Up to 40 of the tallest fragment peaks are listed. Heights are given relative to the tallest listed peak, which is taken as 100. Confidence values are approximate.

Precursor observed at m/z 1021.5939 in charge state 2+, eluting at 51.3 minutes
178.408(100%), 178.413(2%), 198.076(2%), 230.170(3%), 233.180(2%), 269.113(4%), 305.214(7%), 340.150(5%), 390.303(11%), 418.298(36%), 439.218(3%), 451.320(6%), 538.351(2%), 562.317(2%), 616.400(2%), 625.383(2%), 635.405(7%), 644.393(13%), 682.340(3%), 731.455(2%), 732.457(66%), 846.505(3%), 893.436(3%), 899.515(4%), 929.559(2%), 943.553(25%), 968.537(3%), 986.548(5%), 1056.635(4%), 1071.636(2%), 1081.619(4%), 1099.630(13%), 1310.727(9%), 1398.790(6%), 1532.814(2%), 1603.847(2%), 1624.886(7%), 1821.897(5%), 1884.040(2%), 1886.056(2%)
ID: [TMTpro]-LPEPSASLPNPPSK[TMTpro], probability 0.99
Modifications: a TMTpro tag on the N-terminus and a TMTpro tag on K14
Elemental formula: C80[13C]14H154N18[15N]4O27
Share of listed intensity explained: 61%
Cleavages seen: 10 of 13
From protein: Ribonuclease H2 subunit B (RNASEH2B, Q5TBB1)
Position in protein: 234-247
Organism: Homo sapiens
Order taken from the database: P2-E3, P4-A6
Peaks accounted for:
ion	m/z
y1	451.320
y2	538.351
y3	635.405
y4	732.457
y5	846.505
y6	943.553
y7	1056.635
y11	1398.790
y13	1624.886
b1	418.298
b3	644.393
b6	899.515
b7	986.548
b8	1099.630
b10	1310.727
b7-H2O	968.537
b8-H2O	1081.619
a1	390.303
a3	616.400
a8	1071.636
intact tag	305.214

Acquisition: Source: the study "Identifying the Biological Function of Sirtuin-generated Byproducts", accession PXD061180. Sampled organism(s): Homo sapiens. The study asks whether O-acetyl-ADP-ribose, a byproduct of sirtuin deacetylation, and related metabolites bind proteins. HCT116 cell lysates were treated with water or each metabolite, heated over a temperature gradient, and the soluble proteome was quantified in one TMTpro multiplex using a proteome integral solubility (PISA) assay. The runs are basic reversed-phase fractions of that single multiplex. Recorded for this sample: strain: HCT116; material: cell lysate; extract: soluble fraction after 48-58 °C heat gradient; multiplexed treatments: water control, O-acetyl-ADP-ribose, ADP-ribose, nicotinamide, NAD, AMP (1 mM each). Enzymatic digestion was performed using trypsin. Fragmentation by HCD; spectra measured on Orbitrap Fusion Lumos.